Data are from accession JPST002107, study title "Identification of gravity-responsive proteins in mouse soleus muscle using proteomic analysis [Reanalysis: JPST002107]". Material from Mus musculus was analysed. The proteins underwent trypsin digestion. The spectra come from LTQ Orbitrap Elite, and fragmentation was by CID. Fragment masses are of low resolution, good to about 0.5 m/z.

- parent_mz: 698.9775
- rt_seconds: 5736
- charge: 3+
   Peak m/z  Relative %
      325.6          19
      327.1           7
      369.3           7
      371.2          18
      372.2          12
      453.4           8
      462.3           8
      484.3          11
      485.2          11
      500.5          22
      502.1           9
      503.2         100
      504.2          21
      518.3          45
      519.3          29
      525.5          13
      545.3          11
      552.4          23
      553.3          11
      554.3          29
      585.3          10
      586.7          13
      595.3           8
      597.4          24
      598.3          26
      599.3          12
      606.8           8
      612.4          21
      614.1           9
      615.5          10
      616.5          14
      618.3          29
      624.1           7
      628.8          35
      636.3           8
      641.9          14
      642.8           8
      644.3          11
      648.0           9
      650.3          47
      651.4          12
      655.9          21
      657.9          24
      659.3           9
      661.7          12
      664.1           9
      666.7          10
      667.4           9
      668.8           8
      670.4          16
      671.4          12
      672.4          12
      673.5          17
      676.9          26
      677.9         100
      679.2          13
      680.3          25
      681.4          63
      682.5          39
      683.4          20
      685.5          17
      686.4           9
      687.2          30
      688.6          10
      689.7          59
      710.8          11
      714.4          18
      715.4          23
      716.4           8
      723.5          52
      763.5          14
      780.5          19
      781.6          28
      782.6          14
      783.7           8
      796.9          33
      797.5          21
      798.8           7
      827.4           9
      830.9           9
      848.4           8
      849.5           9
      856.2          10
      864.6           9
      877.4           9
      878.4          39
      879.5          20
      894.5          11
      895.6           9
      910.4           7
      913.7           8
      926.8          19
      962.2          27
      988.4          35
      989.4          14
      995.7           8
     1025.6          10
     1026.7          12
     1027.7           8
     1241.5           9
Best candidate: (+43.01)-EAPFTHFDPSC(+57.02)LFPAC(+57.02)R - high, 85%
Monoisotopic mass: 2093.9088 Da; Error: +0.9 ppm; Bonds covered: 7 of 16; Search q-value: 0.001; Protein match: Carbonic anhydrase 3 (Ca3, P16015); Position in protein: 172-188; Taxon: Mus musculus; Precursor neutral mass: 2093.911 Da; Residues whose order the peaks leave open: A2-H6, F7-D8, P9-S10, P14-R17
Fragment matches: 462.3 is y(7)²⁺, 503.2 is y(4), 504.2 is y(4) isotope, 554.3 is y(9)²⁺, 586.7 is b(10)²⁺, 650.3 is y(5), 651.4 is y(5) isotope, 666.7 is b(11)²⁺, 685.5 is y(11)²⁺, 723.5 is b(12)²⁺, 763.5 is y(6), 796.9 is b(13)²⁺, 962.2 is y(16)²⁺, 988.4 is b(8), 989.4 is b(8) isotope